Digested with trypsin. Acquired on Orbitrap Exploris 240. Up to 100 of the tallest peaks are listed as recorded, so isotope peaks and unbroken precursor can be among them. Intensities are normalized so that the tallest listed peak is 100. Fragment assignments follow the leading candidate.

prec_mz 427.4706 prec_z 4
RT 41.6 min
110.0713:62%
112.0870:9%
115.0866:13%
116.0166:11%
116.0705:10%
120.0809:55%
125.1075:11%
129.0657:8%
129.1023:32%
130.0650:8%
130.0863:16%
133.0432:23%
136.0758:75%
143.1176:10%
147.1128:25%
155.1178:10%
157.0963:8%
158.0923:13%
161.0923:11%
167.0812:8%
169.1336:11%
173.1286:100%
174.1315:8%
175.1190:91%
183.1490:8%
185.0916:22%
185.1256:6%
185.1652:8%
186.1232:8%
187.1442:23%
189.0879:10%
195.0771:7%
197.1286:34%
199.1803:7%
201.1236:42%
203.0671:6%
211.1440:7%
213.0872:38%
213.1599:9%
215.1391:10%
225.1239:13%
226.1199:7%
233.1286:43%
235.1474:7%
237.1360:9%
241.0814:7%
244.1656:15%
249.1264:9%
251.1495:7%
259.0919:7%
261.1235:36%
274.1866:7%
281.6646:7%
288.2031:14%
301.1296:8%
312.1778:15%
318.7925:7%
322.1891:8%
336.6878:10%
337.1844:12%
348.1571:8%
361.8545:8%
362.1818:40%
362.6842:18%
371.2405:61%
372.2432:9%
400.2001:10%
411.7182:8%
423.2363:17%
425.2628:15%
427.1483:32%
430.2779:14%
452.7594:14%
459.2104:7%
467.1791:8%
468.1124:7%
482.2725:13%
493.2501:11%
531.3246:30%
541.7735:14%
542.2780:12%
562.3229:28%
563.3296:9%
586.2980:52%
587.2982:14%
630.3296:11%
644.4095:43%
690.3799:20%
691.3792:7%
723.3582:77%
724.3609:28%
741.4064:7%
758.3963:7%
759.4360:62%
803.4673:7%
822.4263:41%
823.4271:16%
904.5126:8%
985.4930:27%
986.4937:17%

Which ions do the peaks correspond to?
110.0713 -> imm. H | 112.0870 -> imm. R-17 | 133.0432 -> imm. C(cam) | 158.0923 -> y1-17 | 173.1286 -> a2 | 174.1315 -> a2 isotope | 175.1190 -> y1 | 201.1236 -> b2 | 281.6646 -> y4(2+) | 312.1778 -> y2 | 337.1844 -> y5-17(2+) | 425.2628 -> y3 | 452.7594 -> y7(2+) | 459.2104 -> b4 | 562.3229 -> y4 | 563.3296 -> y4 isotope | 690.3799 -> y5 | 691.3792 -> y5 isotope | 803.4673 -> y6 | 904.5126 -> y7

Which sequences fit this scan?
SIEEAC[+57.0215]LTLQHLHR, 99%
Likely also present: LSPYVHYTFR/3 at m/z 428.22, with 322.1891 -> y2 | 423.2363 -> y3 | 586.2980 -> y4 | 723.3582 -> y5 | 822.4263 -> y6 | 985.4930 -> y7